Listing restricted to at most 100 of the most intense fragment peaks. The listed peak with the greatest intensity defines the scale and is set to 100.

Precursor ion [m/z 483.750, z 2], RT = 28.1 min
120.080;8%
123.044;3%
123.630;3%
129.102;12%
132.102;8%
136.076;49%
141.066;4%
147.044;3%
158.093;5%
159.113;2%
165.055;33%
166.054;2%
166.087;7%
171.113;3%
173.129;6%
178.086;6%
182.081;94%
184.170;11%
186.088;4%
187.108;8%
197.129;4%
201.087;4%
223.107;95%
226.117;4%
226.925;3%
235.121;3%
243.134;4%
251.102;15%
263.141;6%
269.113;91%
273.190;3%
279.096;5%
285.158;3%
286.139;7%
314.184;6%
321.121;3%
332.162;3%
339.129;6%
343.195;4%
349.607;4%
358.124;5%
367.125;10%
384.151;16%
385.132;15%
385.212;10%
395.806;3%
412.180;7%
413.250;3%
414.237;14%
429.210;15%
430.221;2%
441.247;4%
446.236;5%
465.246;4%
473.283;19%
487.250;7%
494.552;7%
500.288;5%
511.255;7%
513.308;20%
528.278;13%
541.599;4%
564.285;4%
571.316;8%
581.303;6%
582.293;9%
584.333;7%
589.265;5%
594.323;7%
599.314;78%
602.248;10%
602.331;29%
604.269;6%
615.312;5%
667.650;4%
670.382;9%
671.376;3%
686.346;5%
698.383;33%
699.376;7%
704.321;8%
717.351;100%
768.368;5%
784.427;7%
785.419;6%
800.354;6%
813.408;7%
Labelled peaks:
  182.08 y1 +Y
  269.11 y2 +S
  186.09 b2 +NA
  314.18 b3 +K
  429.21 b4 +D
  528.28 b5 +V
  599.31 b6 +A
  698.38 b7 +V
  785.42 b8 +S
  251.10 y2-H2O
  412.18 b4-NH3
  511.26 b5-NH3
  581.30 b6-H2O
  582.29 b6-NH3
  158.09 a2
  571.32 a6
  286.14 int. DVA
  343.20 int. KDV
  414.24 int. AKDV
  136.08 imm. Y
Hits:
- NAKDVAVSY (99%)
Theoretical neutral mass: 965.4818 Da
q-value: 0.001
Residues whose order the peaks leave open: N1-A2

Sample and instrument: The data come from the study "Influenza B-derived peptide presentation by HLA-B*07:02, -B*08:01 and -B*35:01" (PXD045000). The sample was sourced from Homo sapiens. Recorded for this sample: strain: C1R.B*35:01; material: B-lymphoblastoid cells; genotype: transfected with HLA-B*35:01; treatment: uninfected; extract: HLA class I peptides immunopurified with W6/32 antibody; fraction: pool 9. Take into account that no protease digestion was applied to these peptides. Analysis was carried out on Q Exactive.